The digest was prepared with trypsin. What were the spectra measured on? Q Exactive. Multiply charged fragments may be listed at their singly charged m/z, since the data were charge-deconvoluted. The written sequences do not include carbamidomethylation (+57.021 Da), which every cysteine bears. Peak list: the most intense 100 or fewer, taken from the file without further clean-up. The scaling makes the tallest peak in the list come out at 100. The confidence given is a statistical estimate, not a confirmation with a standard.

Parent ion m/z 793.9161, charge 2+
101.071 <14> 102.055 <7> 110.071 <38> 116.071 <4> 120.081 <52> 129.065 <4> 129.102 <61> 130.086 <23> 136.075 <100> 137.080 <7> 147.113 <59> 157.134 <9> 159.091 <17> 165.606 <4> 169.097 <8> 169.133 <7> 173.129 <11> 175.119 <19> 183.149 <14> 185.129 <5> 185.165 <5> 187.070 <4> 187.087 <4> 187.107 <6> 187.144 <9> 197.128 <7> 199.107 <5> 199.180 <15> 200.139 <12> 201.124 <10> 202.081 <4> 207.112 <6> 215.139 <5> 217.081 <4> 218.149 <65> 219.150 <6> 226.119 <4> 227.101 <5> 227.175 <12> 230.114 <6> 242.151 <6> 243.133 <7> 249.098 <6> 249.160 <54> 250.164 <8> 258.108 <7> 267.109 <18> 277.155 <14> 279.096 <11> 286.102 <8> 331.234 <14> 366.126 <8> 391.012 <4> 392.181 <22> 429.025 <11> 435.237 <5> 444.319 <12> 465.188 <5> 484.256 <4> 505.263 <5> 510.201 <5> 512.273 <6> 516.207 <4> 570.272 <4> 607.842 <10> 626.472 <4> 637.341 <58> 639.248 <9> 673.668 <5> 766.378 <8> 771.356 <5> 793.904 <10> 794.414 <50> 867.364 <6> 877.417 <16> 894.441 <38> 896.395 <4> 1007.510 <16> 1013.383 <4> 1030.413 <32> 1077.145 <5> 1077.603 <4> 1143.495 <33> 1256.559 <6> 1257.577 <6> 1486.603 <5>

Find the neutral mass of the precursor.
Taking the proton mass 1.00728 off the m/z and then multiplying by 2 gives 1585.818 Da.

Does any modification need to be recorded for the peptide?
No, nothing to report.

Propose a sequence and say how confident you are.
- WGEHEIDYILIAK	very high

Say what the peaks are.
* 147.113 = y1+
* 218.149 = y2+
* 331.234 = y3+
* 444.319 = y4+
* 1077.603 = y9+
* 607.842 = y10++
* 510.201 = b4+
* 639.248 = b5+
* 867.364 = b7+
* 1030.413 = b8+
* 1143.495 = b9+
* 129.102 = y1-H2O+
* 130.086 = y1-NH3+
* 200.139 = y2-H2O+
* 201.124 = y2-NH3+
* 392.181 = IDY internal
* 505.263 = IDYI internal
* 102.055 = Imm-E
* 110.071 = Imm-H
* 136.075 = Imm-Y
* 159.091 = Imm-W
* 137.080 = Imm-Y isotope
* 219.150 = y2+ isotope

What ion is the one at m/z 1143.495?
The ion b9+ gives the peak at m/z 1143.495; it corresponds to the first 9 residues (WGEHEIDYI), charge 1+.

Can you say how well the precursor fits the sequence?
We calculate m/z 793.9143, so the error is +2.3 ppm.

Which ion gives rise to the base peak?
The identity of the m/z 136.075 peak is Imm-Y: the immonium ion of tyrosine.